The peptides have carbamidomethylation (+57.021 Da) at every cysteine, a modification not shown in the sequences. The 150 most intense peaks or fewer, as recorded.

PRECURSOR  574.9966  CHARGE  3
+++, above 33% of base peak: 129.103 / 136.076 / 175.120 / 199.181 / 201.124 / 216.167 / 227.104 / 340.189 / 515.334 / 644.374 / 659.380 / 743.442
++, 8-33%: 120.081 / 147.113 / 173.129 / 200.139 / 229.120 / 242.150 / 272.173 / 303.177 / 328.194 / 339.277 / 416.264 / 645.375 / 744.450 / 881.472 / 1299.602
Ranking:
  AKPELVDQVVEVIQR (confident)
Modifications: none
Theoretical neutral mass: 1721.9676 Da
Mass error: +0.2 ppm
Bonds covered: 8 of 14
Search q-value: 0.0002
Taxon: Proteus mirabilis
Termini: one end was not made by the enzyme
Residues the ladder does not order: A1-K2, P3-Q8
Peak labels:
- y1, 175.120
- b2, 200.139
- internal VE-CO, 201.124
- internal PE, 227.104
- internal VE, 229.120
- internal IQ, 242.150
- y2, 303.177
- internal PEL, 340.189
- y3, 416.264
- y4, 515.334
- y5, 644.374
- y5 iso1, 645.375
- y6, 743.442
- y6 iso1, 744.450
- b8, 881.472

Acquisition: The study's record names Candida albicans and Proteus mirabilis HI4320. Recorded for this sample: strain: HI4320; medium: KBM cell culture medium; treatment: none (unconditioned medium); time: 5 h. Peptides were generated by digestion with trypsin. Data were collected on Q Exactive HF.